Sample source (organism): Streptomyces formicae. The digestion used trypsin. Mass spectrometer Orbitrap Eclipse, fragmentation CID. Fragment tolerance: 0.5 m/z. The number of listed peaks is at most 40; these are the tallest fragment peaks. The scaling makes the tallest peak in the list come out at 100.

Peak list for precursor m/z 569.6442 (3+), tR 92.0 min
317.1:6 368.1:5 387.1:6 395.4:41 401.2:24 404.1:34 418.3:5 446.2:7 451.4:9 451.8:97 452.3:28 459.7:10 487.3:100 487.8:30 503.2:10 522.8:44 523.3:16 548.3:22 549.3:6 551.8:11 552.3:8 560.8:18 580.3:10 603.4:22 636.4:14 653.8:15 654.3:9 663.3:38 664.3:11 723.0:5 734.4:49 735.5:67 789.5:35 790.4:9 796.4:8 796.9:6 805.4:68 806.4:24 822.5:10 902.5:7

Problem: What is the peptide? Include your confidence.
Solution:
1) [TMTpro]-VAQWLAADFPER | firm

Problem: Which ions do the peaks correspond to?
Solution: 401.2 y3; 548.3 y4; 663.3 y5; 734.4 y6; 805.4 y7; 459.7 y8^2+; 404.1 b1; 603.4 b3; 789.5 b4; 902.5 b5; 487.3 b6^2+; 522.8 b7^2+; 580.3 b8^2+; 653.8 b9^2+; 549.3 y4 13C; 664.3 y5 13C; 790.4 b4 13C; 806.4 y7 13C

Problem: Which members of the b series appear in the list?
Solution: b1, b3, b4, b5, b6, b7, b8 and b9.

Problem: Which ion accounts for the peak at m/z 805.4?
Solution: At m/z 805.4: y7, corresponding to the last 7 residues (AADFPER), charge 1+.

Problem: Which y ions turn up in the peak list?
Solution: y3, y4, y5, y6, y7 and y8.

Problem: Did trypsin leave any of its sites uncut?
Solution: Missed sites: 0.